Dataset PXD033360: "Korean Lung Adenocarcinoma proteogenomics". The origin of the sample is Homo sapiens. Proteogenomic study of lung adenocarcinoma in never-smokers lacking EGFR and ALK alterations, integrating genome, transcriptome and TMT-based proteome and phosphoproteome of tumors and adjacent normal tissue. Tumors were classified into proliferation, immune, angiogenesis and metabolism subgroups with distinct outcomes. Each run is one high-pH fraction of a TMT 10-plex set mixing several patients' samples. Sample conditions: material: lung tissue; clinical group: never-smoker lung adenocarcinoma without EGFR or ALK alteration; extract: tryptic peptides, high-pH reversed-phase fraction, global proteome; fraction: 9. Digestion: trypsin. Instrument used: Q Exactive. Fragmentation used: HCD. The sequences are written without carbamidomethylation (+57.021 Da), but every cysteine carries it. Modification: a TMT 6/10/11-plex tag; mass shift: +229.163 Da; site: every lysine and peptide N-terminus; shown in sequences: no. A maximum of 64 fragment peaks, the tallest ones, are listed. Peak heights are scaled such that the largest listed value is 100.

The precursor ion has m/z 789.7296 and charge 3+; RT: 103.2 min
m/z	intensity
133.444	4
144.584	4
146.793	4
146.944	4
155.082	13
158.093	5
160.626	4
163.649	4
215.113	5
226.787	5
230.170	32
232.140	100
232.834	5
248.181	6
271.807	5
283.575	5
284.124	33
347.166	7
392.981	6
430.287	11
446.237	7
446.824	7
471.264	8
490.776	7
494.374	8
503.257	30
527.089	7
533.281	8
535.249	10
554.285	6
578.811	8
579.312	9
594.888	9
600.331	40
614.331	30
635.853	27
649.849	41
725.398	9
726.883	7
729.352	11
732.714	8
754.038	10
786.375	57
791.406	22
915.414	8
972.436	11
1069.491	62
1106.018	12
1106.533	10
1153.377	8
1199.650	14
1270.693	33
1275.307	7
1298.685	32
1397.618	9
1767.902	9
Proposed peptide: SLPREESAGAAPGEGPEGVDGR
Reliability: 99%
Modified residues: only the fixed ones | Formula: C95[13C]4H160N29[15N]O37 | Calculated mass: 2366.1665 Da | Matched intensity: 69% | Protein match: 1-phosphatidylinositol 4,5-bisphosphate phosphodiesterase beta-2 (PLCB2, Q00722) | Taxon: Homo sapiens | Precursor neutral mass: 2366.167 Da
Identified fragments: y2+ 232.140 | y11+ 1069.491 | y8+ 786.375 | b11++ 649.849 | int PGE 284.124 | a11+ 1270.693 | cleaved tag 230.170 | b11+ 1298.685 | b10++ 614.331 | y5+ 503.257 | b14++ 791.406 | int PG 155.082 | y7+ 729.352 | y10+ 972.436 | b2+ 430.287 | y11++ 535.249 | b9++ iso1 579.312 | y9+ 915.414 | b6++ 471.264 | b9++ 578.811 | y4+ 446.237 | b13++ 726.883 | y3+ 347.166 | y1-NH3+ 158.093 | y2-NH3+ 215.113